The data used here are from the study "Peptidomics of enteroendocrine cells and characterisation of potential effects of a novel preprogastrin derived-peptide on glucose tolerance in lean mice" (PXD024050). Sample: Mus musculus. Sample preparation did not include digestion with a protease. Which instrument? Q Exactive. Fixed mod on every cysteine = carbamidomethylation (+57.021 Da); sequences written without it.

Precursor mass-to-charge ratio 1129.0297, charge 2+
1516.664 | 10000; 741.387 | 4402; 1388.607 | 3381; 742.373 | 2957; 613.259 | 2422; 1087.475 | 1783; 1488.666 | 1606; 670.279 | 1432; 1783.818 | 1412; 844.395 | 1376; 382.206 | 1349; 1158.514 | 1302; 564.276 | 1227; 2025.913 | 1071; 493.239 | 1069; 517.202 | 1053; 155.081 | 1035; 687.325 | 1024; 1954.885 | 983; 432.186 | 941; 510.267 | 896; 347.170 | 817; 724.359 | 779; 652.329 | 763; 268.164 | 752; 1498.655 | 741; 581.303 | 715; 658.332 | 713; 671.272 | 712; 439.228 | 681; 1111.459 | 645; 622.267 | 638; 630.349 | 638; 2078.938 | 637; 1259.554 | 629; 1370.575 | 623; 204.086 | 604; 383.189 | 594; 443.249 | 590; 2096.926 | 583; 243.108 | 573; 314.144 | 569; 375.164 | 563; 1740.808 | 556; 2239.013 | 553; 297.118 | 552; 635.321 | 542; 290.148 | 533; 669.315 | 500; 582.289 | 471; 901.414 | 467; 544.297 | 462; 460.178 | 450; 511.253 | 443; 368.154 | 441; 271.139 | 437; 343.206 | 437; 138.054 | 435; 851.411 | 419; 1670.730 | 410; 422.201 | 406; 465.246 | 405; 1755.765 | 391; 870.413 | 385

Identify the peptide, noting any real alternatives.
RLQMEGEGGEATEQPGLNGAAAA
P(correct): 99%
Also possible: none

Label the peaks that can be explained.
PG internal (155.081); NGA internal (243.108); PGL internal (268.164); GAAA internal (271.139); NGAA internal (314.144); PGLN internal (382.206); PGLNG internal (439.228); PGLNGA internal (510.267); b5 (658.332); y9-17 (724.359); y9 (741.387); b7 (844.395); b8 (901.414); b10 (1087.475); b11 (1158.514); b12 (1259.554); b13-18 (1370.575); b13 (1388.607); a14 (1488.666); b14-18 (1498.655); b14 (1516.664); b16 (1670.730); b17 (1783.818); b19 (1954.885); b20 (2025.913); b21-18 (2078.938); b21 (2096.926)

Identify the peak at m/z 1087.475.
It is b10 at m/z 1087.475: the first 10 residues (RLQMEGEGGE), charge 1+.

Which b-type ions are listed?
b5, b7, b8, b10, b11, b12, b13, b14, b16, b17, b19, b20 and b21.

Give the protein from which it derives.
EF-hand domain-containing protein D2 (Efhd2, Q9D8Y0), residues 13 to 35.